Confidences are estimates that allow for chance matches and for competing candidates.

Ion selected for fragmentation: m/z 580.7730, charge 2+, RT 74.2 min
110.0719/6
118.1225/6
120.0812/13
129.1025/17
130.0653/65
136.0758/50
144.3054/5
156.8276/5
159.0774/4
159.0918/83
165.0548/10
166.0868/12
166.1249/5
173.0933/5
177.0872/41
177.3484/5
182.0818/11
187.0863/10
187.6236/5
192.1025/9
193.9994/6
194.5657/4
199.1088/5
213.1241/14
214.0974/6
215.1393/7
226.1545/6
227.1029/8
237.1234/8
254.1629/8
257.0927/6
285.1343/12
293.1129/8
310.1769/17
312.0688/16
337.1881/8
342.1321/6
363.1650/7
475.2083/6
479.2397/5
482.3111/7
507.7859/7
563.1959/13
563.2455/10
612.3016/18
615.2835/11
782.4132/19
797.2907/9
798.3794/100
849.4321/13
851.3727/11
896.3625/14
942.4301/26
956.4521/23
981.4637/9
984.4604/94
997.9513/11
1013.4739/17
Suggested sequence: KPEEQWWSA
Match confidence: 0.98
Modifications: none | Molecular formula: C54H73N13O16 | Error: +1.4 ppm | Explained intensity: 38% | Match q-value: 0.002 | Organism: Homo sapiens | Observed mass: 1159.531 Da | Order not shown by the fragments: K1-P2, E3-Q5, S8-A9
Explained peaks:
110.0719/6 unknown
118.1225/6 unknown
120.0812/13 unknown
129.1025/17 unknown
130.0653/65 unknown
136.0758/50 unknown
144.3054/5 unknown
156.8276/5 unknown
159.0774/4 y2-H2O
159.0918/83 Imm-W
165.0548/10 unknown
166.0868/12 unknown
166.1249/5 unknown
173.0933/5 unknown
177.0872/41 y2
177.3484/5 unknown
182.0818/11 unknown
187.0863/10 unknown
187.6236/5 unknown
192.1025/9 unknown
193.9994/6 unknown
194.5657/4 unknown
199.1088/5 unknown
213.1241/14 unknown
214.0974/6 unknown
215.1393/7 unknown
226.1545/6 b2
227.1029/8 unknown
237.1234/8 unknown
254.1629/8 unknown
257.0927/6 unknown
285.1343/12 unknown
293.1129/8 unknown
310.1769/17 unknown
312.0688/16 unknown
337.1881/8 b3-H2O
342.1321/6 unknown
363.1650/7 y3
475.2083/6 unknown
479.2397/5 unknown
482.3111/7 unknown
507.7859/7 unknown
563.1959/13 unknown
563.2455/10 unknown
612.3016/18 b5
615.2835/11 unknown
782.4132/19 unknown
797.2907/9 unknown
798.3794/100 b6
849.4321/13 unknown
851.3727/11 unknown
896.3625/14 unknown
942.4301/26 unknown
956.4521/23 unknown
981.4637/9 unknown
984.4604/94 b7
997.9513/11 unknown
1013.4739/17 unknown

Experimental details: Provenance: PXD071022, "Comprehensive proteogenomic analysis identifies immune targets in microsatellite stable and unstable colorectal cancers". Sample from Homo sapiens. Sample conditions: material: primary tumor tissue (large intestine); clinical group: mucinous adenocarcinoma; extract: HLA class I peptides (W6/32 immunoprecipitation). Digestion enzyme: none used. Acquisition instrument: Orbitrap Ascend.